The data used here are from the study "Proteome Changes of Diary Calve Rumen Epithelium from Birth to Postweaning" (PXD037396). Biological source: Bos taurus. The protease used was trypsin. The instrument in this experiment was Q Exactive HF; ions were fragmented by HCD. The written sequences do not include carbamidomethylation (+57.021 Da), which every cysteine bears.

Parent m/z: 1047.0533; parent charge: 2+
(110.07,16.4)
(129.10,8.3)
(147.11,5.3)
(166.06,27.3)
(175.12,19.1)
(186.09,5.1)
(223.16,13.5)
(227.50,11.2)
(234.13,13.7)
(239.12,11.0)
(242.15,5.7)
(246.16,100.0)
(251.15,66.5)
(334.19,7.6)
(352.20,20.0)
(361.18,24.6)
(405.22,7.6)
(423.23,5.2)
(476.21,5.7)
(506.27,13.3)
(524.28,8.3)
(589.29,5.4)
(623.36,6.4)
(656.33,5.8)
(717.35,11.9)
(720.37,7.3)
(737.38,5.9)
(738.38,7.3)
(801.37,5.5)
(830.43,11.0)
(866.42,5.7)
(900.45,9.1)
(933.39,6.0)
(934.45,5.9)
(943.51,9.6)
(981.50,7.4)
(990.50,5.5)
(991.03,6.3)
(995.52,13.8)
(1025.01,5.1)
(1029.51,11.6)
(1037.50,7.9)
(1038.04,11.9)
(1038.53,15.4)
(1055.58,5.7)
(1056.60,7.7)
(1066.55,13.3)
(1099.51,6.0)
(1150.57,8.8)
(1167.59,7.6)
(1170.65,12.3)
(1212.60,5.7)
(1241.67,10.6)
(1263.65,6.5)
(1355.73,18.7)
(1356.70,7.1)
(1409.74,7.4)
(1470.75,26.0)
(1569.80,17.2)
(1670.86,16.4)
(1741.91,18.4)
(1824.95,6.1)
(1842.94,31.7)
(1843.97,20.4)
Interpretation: IHTATVDNANLLLQIDN(deam)AR, 99%
Calculated mass: 2092.0913 Da
Matched intensity: 72%
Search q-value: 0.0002
Order not fixed by the main ion series: none
Peak identities:
(110.07,16.4) = H immonium
(129.10,8.3) = unknown
(147.11,5.3) = unknown
(166.06,27.3) = unknown
(175.12,19.1) = y1
(186.09,5.1) = internal NA
(223.16,13.5) = a2
(227.50,11.2) = unknown
(234.13,13.7) = unknown
(239.12,11.0) = unknown
(242.15,5.7) = unknown
(246.16,100.0) = y2
(251.15,66.5) = b2
(334.19,7.6) = b3-H2O
(352.20,20.0) = b3
(361.18,24.6) = y3
(405.22,7.6) = b4-H2O
(423.23,5.2) = b4
(476.21,5.7) = y4
(506.27,13.3) = b5-H2O
(524.28,8.3) = b5
(589.29,5.4) = y5
(623.36,6.4) = b6
(656.33,5.8) = unknown
(717.35,11.9) = y6
(720.37,7.3) = b7-H2O
(737.38,5.9) = unknown
(738.38,7.3) = b7
(801.37,5.5) = unknown
(830.43,11.0) = y7
(866.42,5.7) = unknown
(900.45,9.1) = unknown
(933.39,6.0) = unknown
(934.45,5.9) = unknown
(943.51,9.6) = y8
(981.50,7.4) = y18-H2O^2
(990.50,5.5) = y18^2
(991.03,6.3) = unknown
(995.52,13.8) = unknown
(1025.01,5.1) = unknown
(1029.51,11.6) = unknown
(1037.50,7.9) = b10
(1038.04,11.9) = precursor-H2O^2
(1038.53,15.4) = precursor-NH3^2
(1055.58,5.7) = unknown
(1056.60,7.7) = y9
(1066.55,13.3) = unknown
(1099.51,6.0) = unknown
(1150.57,8.8) = b11
(1167.59,7.6) = unknown
(1170.65,12.3) = y10
(1212.60,5.7) = unknown
(1241.67,10.6) = y11
(1263.65,6.5) = b12
(1355.73,18.7) = y12
(1356.70,7.1) = unknown
(1409.74,7.4) = unknown
(1470.75,26.0) = y13
(1569.80,17.2) = y14
(1670.86,16.4) = y15
(1741.91,18.4) = y16
(1824.95,6.1) = y17-H2O
(1842.94,31.7) = y17
(1843.97,20.4) = unknown